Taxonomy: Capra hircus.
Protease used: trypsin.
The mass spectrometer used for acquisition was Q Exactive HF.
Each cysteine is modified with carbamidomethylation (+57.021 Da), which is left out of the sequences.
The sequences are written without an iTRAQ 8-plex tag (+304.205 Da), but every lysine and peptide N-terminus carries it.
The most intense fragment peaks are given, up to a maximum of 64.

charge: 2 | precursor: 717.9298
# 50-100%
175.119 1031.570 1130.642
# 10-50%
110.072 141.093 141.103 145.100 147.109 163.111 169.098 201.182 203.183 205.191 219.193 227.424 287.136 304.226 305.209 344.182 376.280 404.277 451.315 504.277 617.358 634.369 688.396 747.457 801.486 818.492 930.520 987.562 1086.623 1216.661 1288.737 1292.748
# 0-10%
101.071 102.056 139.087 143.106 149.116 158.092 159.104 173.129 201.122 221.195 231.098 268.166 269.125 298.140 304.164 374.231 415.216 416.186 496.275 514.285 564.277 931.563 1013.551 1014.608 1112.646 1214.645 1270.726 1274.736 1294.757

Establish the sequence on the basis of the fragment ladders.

The uncharged mass of the precursor at m/z 717.9298 (2+) is 1433.845 Da.

From the C-terminus, the y series, with water plus one proton (19.018) as its origin:
y1 175.119: +156.101 = R
y2 304.164: +129.045 = E
y4 504.277: +200.113 = tentatively L/I + S, or T + V, order unknown
y5 617.358: +113.081 = L/I
y6 688.396: +71.038 = A
y7 801.486: +113.090 = L/I
y8 930.520: +129.034 = E
y9 1031.570: +101.050 = T
Going from the last y ion to the whole peptide (MH+): 403.28 = V with the terminal +304.21

b series, reading in from the N-terminus, initial value a proton (1.007):
b1 404.277: +403.270 = V with the terminal +304.21
b3 634.369: +230.092 = tentatively E + T, or M + V, order unknown
b4 747.457: +113.088 = L/I
b5 818.492: +71.035 = A
b6 931.563: +113.071 = L/I

These steps get as far as VTELAL[200.113 Da]ER, leaving the gaps open. Any L could be I.

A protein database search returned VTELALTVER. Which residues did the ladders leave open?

TV accounts for the 200.113 gap (calc. 200.116).
Total: 1433.840 Da calculated, 1433.845 Da from the precursor.

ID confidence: 0.90
Annotated peaks: 102.06 immonium E | 158.09 y1-NH3 | 175.12 y1 | 287.14 y2-NH3 | 304.16 y2 | 305.21 whole tag | 344.18 int TEL | 376.28 a1 | 404.28 b1 | 415.22 int TELA | 504.28 y4 | 617.36 y5 | 634.37 b3 | 688.40 y6 | 747.46 b4 | 801.49 y7 | 818.49 b5 | 930.52 y8 | 931.56 b6 | 1013.55 y9-H2O | 1014.61 b7-H2O | 1031.57 y9